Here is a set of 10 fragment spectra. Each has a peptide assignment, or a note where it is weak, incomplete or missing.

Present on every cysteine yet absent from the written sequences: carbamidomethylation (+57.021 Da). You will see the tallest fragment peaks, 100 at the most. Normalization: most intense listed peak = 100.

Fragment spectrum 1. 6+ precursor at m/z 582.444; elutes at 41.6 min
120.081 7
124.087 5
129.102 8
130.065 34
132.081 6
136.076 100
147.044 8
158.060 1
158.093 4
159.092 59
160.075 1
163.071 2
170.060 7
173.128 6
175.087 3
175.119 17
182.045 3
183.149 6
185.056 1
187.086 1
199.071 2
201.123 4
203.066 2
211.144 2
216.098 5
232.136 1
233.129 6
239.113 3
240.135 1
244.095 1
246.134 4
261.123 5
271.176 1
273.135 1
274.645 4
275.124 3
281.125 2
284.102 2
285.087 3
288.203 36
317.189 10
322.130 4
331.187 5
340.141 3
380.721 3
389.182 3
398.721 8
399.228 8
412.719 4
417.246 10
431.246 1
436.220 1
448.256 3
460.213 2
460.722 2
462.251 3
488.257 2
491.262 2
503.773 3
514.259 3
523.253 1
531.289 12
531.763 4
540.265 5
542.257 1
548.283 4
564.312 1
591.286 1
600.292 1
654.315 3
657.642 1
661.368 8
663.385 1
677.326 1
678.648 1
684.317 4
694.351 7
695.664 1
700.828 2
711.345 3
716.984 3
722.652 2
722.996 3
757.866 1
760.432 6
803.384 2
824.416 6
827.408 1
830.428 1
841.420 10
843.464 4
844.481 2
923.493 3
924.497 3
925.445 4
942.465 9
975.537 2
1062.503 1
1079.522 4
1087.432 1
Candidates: {"YPIEHGIITNWDDM(ox)EKIW(ox)HHTFYNELR": 0.45, "YPIEHGIITNW(ox)DDMEKIW(ox)HHTFYNELR": 0.10, "YPIEHGIITNW(ox)DDM(ox)EKIWHHTFYNELR": 0.10}
Peak assignments (top candidate): 120.081 immonium F, 136.076 immonium Y, 158.093 y1-NH3, 159.092 immonium W, 175.119 y1, 183.149 PI-CO internal, 211.144 PI internal, 216.098 TN internal, 233.129 a2, 239.113 HT internal, 261.123 b2, 271.176 y2-NH3, 275.124 HH internal, 288.203 y2, 340.141 W(ox)H internal, 417.246 y3, 462.251 b8²⁺, 503.773 b9-H2O²⁺, 514.259 y4-NH3, 531.289 y4, 540.265 y8²⁺, 677.326 y5-NH3, 684.317 y15³⁺, 694.351 y5, 700.828 y10-H2O²⁺, 711.345 b12-H2O²⁺, 722.652 y16³⁺, 757.866 y11-NH3²⁺, 830.428 y12²⁺, 841.420 y6, 923.493 b8, 925.445 y7-NH3, 942.465 y7, 1062.503 y8-NH3, 1079.522 y8

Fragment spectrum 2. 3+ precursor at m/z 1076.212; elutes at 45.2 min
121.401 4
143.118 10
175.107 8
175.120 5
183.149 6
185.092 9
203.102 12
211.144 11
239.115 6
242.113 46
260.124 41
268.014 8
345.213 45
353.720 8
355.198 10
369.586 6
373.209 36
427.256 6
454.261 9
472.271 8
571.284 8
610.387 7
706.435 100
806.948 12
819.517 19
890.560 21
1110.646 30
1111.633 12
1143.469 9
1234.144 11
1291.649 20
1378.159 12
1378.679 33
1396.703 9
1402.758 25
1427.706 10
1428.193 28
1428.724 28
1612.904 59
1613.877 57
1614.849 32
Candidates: unidentified

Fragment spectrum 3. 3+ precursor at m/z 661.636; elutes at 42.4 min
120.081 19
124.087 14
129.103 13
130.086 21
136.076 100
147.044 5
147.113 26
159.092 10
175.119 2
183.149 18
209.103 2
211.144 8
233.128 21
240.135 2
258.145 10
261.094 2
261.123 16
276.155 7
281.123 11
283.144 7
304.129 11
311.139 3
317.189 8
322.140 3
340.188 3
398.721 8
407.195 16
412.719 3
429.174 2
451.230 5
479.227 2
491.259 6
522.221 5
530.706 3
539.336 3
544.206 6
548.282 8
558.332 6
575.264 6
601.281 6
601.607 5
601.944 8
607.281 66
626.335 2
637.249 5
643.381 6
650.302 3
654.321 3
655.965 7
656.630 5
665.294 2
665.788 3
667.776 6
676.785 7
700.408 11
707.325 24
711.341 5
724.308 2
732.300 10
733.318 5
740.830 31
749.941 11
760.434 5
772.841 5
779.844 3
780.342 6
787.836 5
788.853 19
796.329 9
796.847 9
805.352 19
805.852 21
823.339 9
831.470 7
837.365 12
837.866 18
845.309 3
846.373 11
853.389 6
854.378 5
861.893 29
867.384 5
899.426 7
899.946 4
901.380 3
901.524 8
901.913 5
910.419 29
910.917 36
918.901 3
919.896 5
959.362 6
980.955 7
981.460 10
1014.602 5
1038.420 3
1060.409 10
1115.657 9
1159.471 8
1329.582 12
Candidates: {"YPIEHGIITNWDDMEK, carrying a sodium ion in place of a proton (+21.982 Da) at an undetermined site": 0.90}
Peak assignments: 129.103 y1-H2O, 130.086 y1-NH3, 136.076 immonium Y, 147.113 y1, 159.092 immonium W, 183.149 PI-CO internal, 211.144 PI internal, 233.128 a2, 258.145 y2-H2O, 261.123 b2, 276.155 y2, 340.188 PIE internal, 407.195 y3, 530.706 y8²⁺, 544.206 y4, 607.281 y15³⁺, 654.321 b11-NH3²⁺, 655.965 prec-NH3³⁺, 711.341 b12-H2O²⁺, 740.830 y12²⁺, 779.844 b13-H2O²⁺, 780.342 b13-NH3²⁺, 788.853 b13²⁺, 796.847 y13-NH3²⁺, 805.352 y13²⁺, 805.852 y13²⁺+i, 845.309 y6, 853.389 y14-NH3²⁺, 854.378 b14²⁺, 861.893 y14²⁺, 901.913 y15-NH3²⁺, 910.419 y15²⁺, 910.917 y15²⁺+i, 918.901 b15²⁺, 959.362 y7, 1060.409 y8

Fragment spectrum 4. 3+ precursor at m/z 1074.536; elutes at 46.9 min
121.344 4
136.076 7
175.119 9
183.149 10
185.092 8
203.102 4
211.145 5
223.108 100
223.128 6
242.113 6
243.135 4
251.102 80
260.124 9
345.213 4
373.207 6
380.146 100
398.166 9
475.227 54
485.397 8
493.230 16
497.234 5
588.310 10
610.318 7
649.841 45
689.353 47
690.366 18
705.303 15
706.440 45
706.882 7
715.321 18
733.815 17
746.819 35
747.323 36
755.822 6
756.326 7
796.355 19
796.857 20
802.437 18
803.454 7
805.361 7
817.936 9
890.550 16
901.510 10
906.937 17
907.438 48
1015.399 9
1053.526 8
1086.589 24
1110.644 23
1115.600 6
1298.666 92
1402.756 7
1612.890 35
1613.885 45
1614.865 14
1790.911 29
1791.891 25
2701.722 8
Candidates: {"TTGIVM(ox)DSGDGVTHTVPIYEGYALPHAILR, carrying a sodium ion in place of a proton (+21.982 Da) at an undetermined site": 0.40}
Peak assignments: 136.076 immonium Y, 175.119 y1, 185.092 b2-H2O, 203.102 b2, 242.113 b3-H2O, 260.124 b3, 345.213 y6-NH3²⁺, 373.207 b4, 705.303 b14²⁺, 706.440 y6, 746.819 b15-H2O²⁺, 747.323 b15-H2O²⁺+i, 755.822 b15²⁺, 756.326 b7, 796.355 b16-H2O²⁺, 796.857 b16-H2O²⁺+i, 805.361 b16²⁺, 890.550 y8, 1015.399 b10, 1110.644 y10, 1402.756 y12, 1612.890 y14, 1613.885 y14+i

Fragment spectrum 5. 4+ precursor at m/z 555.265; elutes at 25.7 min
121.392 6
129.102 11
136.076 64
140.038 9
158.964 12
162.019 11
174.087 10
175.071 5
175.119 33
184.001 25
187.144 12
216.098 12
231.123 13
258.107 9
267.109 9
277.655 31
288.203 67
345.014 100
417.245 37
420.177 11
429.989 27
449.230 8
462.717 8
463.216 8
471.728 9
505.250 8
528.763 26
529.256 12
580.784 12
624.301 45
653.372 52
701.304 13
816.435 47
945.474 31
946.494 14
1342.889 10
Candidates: {"NSKHECTLSSQEYVHELR selected as M+1": 0.99}
Theoretical neutral mass: 2216.0280 Da
Bonds covered: 9 of 17
Peak assignments: 136.076 immonium Y, 174.087 a2, 175.071 SS internal, 175.119 y1, 216.098 SQ internal, 258.107 QE internal, 267.109 HE internal, 277.655 y4²⁺, 288.203 y2, 417.245 y3, 420.177 b7-H2O²⁺, 528.763 y8-NH3²⁺, 580.784 y9²⁺, 624.301 y10²⁺, 653.372 y5, 701.304 b12²⁺, 816.435 y6, 945.474 y7

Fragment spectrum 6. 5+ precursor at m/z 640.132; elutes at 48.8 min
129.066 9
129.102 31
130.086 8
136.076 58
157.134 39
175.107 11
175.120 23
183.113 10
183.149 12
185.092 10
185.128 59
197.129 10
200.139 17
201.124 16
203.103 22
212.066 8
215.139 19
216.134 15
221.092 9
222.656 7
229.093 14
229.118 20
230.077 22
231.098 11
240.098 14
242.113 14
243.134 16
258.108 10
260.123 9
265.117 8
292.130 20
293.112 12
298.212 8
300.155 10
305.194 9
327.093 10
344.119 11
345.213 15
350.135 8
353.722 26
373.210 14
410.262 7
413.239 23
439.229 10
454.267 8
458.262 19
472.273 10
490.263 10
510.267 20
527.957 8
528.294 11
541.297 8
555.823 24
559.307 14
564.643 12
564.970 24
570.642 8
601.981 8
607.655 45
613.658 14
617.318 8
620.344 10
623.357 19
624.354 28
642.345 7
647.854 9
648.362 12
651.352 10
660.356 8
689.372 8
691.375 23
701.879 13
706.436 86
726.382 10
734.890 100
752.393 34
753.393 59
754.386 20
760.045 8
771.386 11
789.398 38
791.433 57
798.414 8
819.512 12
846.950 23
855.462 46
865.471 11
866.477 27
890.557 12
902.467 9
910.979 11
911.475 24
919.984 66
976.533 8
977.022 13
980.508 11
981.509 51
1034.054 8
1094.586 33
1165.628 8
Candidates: {"TTGIVMDSGDGVTHIVPIYEGYALPHAILR selected as M+1": 0.90}
Theoretical neutral mass: 3194.6434 Da
Bonds covered: 12 of 29
Peak assignments: 136.076 immonium Y, 175.107 a2, 175.120 y1, 185.092 b2-H2O, 203.103 b2, 230.077 GDG internal, 242.113 b3-H2O, 260.123 b3, 292.130 GYA internal, 298.212 AIL internal, 305.194 y5²⁺, 345.213 y6-NH3²⁺, 350.135 YEG internal, 353.722 y6²⁺, 373.210 b4, 410.262 y7²⁺, 454.267 b5-H2O, 472.273 b5, 555.823 y10²⁺, 620.344 y11²⁺, 701.879 y12²⁺, 706.436 y6, 819.512 y7, 890.557 y8

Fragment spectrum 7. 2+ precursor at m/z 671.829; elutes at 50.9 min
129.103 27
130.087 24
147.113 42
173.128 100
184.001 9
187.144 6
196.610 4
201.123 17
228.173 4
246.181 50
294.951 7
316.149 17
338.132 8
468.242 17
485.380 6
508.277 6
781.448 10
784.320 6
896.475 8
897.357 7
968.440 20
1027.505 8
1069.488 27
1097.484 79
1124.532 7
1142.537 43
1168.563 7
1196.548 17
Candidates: {"SLDMDSIIAEVK plus a sodium ion in place of a proton (+21.982 Da), site not determined": 0.90}
Peak assignments: 129.103 y1-H2O, 130.087 y1-NH3, 147.113 y1, 173.128 a2, 201.123 b2, 246.181 y2, 316.149 b3, 468.242 y4, 781.448 y7, 896.475 y8, 1027.505 y9, 1069.488 a10, 1097.484 b10, 1124.532 y10-H2O, 1142.537 y10, 1196.548 b11

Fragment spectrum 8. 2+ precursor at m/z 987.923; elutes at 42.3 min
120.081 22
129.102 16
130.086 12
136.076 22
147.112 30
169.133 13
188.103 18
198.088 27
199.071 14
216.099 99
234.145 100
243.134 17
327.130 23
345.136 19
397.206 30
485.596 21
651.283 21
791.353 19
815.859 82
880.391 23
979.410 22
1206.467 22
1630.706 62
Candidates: {"NTEPVLDSDGSYFMYSK, carrying a sodium ion in place of a proton (+21.982 Da) at an undetermined site": 0.40}
Peak assignments: 120.081 immonium F, 129.102 y1-H2O, 130.086 y1-NH3, 136.076 immonium Y, 147.112 y1, 188.103 a2, 198.088 b2-H2O, 199.071 b2-NH3, 216.099 b2, 234.145 y2, 327.130 b3-H2O, 345.136 b3, 397.206 y3, 815.859 y14²⁺, 880.391 y15²⁺, 979.410 prec-NH3²⁺, 1206.467 y10, 1630.706 y14

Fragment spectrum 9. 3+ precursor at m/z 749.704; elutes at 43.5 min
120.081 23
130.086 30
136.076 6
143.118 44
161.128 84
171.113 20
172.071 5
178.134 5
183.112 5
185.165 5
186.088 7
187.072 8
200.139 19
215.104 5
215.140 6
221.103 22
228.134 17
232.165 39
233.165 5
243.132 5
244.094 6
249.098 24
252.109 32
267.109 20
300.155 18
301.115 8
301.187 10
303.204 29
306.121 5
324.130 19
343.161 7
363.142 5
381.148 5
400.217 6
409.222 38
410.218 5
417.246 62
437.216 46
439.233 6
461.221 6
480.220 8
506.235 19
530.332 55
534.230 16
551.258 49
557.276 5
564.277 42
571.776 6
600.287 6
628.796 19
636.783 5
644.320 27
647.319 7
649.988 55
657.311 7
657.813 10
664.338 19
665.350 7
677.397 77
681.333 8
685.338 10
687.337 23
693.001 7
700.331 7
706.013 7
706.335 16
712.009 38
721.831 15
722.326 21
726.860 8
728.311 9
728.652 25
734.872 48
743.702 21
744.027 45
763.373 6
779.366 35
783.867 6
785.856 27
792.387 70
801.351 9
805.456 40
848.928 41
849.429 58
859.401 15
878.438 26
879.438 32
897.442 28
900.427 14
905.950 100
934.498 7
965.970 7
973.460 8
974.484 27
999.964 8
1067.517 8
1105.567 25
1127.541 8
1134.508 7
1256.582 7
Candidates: unassigned

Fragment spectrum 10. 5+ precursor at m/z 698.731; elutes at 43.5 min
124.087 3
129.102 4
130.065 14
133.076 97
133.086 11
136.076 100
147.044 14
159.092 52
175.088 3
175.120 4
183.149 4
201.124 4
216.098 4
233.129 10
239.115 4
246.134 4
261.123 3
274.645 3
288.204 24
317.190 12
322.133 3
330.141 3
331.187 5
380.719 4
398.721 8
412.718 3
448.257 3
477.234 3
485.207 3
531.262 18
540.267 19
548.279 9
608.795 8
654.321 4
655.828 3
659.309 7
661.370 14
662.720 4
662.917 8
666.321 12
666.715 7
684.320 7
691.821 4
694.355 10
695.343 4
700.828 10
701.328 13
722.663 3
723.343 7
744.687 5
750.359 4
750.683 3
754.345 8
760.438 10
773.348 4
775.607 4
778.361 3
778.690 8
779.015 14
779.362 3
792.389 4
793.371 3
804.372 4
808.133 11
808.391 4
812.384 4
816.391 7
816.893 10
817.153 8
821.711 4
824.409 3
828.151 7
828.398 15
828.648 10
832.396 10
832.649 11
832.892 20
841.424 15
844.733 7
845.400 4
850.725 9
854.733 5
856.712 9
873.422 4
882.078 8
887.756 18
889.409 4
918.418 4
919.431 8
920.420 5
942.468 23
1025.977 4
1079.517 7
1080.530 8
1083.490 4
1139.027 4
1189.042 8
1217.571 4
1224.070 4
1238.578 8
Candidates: {"YPIEHGIITNWDDM(diox)EKIWHHTFYNELR": 0.20, "YPIEHGIITNWDDMEKIW(diox)HHTFYNELR": 0.15}
Peak assignments (top candidate): 136.076 immonium Y, 159.092 immonium W, 175.120 y1, 233.129 a2, 261.123 b2, 288.204 y2, 531.262 y8-H2O²⁺, 540.267 y8²⁺, 608.795 y9²⁺, 654.321 b11-NH3²⁺, 684.320 y15³⁺, 694.355 y5, 722.663 y16³⁺, 804.372 b19³⁺, 841.424 y6, 942.468 y7, 1025.977 y15²⁺, 1079.517 y8, 1080.530 y8+i, 1083.490 y16²⁺

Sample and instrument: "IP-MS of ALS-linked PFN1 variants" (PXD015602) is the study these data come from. Taxonomy: Homo sapiens. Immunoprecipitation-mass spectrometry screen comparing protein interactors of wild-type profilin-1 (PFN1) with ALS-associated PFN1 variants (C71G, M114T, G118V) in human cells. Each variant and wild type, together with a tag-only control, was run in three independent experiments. Immunoprecipitates run briefly into a 4-20% gel, single band excised, reduced, alkylated, in-gel trypsin digested; nanoLC (C18AQ, 60 min gradient) on Q Exactive, positive ESI, top-10 DDA with HCD. Proteolysis was carried out with trypsin. Fragment spectra were generated by HCD and measured on Q Exactive.